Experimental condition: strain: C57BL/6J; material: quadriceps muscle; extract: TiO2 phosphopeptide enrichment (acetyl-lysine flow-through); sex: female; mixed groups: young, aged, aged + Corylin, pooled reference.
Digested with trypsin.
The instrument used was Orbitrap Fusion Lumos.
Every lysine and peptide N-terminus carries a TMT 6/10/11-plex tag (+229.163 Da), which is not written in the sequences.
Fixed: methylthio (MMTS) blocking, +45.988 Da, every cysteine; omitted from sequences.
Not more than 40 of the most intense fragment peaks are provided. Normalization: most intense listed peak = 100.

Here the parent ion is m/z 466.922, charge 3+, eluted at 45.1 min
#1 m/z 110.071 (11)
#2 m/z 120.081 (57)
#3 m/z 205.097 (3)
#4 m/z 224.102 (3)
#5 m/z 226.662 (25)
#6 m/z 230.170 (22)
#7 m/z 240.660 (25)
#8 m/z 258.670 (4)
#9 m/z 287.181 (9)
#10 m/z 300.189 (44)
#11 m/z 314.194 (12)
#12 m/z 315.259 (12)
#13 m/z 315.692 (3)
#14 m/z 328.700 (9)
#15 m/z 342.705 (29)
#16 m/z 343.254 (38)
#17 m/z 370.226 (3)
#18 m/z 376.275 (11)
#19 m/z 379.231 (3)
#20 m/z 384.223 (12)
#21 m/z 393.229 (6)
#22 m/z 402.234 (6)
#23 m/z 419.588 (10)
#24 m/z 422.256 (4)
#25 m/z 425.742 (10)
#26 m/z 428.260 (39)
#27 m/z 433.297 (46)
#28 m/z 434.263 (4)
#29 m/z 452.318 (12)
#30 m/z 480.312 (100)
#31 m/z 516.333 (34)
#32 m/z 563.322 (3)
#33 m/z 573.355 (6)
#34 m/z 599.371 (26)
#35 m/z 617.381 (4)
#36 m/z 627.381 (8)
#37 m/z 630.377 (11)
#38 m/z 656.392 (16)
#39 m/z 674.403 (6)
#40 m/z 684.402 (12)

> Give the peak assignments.
480.312 = b2 | 120.081 = imm F | 433.297 = y2 | 343.254 = b1 | 516.333 = y3-98 | 342.705 = b4^2 | 240.660 = b2^2 | 230.170 = intact tag | 314.194 = b3^2 | 315.259 = a1 | 684.402 = b4 | 384.223 = b5-18^2 | 452.318 = a2 | 110.071 = imm H | 376.275 = y1 | 627.381 = b3 | 393.229 = b5^2 | 674.403 = y5-98 | 258.670 = y3-98^2 | 617.381 = y4-98 | 434.263 = parent-98^3 | 205.097 = internal FG

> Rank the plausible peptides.
IHFGTT(ph)GK (0.98)